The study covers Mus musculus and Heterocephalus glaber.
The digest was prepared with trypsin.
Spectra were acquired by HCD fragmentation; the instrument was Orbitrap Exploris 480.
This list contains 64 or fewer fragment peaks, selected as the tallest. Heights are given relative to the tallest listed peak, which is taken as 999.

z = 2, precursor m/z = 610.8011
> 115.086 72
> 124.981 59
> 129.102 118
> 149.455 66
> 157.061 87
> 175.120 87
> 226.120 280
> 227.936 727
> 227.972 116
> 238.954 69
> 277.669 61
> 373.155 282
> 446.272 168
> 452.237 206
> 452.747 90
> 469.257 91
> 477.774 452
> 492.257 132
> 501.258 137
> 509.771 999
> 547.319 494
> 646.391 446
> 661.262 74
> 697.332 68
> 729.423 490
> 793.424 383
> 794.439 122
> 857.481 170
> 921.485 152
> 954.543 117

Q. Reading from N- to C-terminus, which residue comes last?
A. That is arginine (R).

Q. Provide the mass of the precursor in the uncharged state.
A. From (m/z − 1.00728) × 2 we get 1219.588 Da.

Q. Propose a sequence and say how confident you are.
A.
#1 SDPQM(ox)VTSALR - confident

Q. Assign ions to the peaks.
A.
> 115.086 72 [?]
> 124.981 59 [?]
> 129.102 118 [?]
> 149.455 66 [?]
> 157.061 87 [?]
> 175.120 87 [y1]
> 226.120 280 [int PQ]
> 227.936 727 [?]
> 227.972 116 [?]
> 238.954 69 [?]
> 277.669 61 [?]
> 373.155 282 [int PQM(ox)]
> 446.272 168 [y4]
> 452.237 206 [y8-H2O^2+]
> 452.747 90 [?]
> 469.257 91 [?]
> 477.774 452 [y9-CH4SO^2+]
> 492.257 132 [?]
> 501.258 137 [y9-NH3^2+]
> 509.771 999 [y9^2+]
> 547.319 494 [y5]
> 646.391 446 [y6]
> 661.262 74 [?]
> 697.332 68 [?]
> 729.423 490 [y7-CH4SO]
> 793.424 383 [y7]
> 794.439 122 [?]
> 857.481 170 [y8-CH4SO]
> 921.485 152 [y8]
> 954.543 117 [y9-CH4SO]

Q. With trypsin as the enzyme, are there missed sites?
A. Missed cleavages: none.